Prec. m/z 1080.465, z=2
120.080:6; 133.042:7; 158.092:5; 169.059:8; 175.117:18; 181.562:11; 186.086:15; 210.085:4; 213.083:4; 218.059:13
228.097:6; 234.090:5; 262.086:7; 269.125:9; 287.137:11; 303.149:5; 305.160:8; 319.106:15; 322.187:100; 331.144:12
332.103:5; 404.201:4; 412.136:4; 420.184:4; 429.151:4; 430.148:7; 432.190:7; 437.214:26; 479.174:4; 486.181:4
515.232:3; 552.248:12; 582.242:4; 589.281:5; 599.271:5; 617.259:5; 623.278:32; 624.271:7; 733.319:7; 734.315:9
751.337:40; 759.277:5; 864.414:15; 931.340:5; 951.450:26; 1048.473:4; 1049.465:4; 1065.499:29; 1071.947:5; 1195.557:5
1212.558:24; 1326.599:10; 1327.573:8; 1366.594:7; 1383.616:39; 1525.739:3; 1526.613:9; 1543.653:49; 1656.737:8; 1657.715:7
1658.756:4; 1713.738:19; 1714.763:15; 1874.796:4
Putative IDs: {"GQTC[Carbamidomethyl]GLC[Carbamidomethyl]GNFNSIQADDFR": 0.99}
Modifications: carbamidomethylation on C4 and carbamidomethylation on C7 | Bonds covered: 17 of 18 | Species: Homo sapiens | Measured neutral mass: 2158.915 Da
Ions assigned:
mz,ion
120.080,imm F
133.042,imm C(cam)
158.092,a2
169.059,b2-NH3
175.117,y1
186.086,b2
218.059,C[Carbamidomethyl]G internal
234.090,TC[Carbamidomethyl]-CO internal
262.086,TC[Carbamidomethyl] internal
269.125,b3-H2O
287.137,b3
305.160,y2-NH3
319.106,TC[Carbamidomethyl]G internal
322.187,y2
331.144,C[Carbamidomethyl]GL internal
332.103,C[Carbamidomethyl]GN internal
420.184,y3-NH3
429.151,b4-H2O
432.190,TC[Carbamidomethyl]GL internal
437.214,y3
486.181,b5-H2O
552.248,y4
599.271,b6-H2O
617.259,b6
623.278,y5
733.319,y6-H2O
734.315,y6-NH3
751.337,y6
759.277,b7-H2O
864.414,y7
931.340,b9-NH3
951.450,y8
1048.473,y9-NH3
1065.499,y9
1071.947,prec-NH3++
1195.557,y10-NH3
1212.558,y10
1326.599,y11
1366.594,y12-NH3
1383.616,y12
1526.613,y13-NH3
1543.653,y13
1656.737,y14
1713.738,y15

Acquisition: The biological source of the sample is Homo sapiens. Enzyme: trypsin. Fragmentation: HCD; instrument: Orbitrap Eclipse.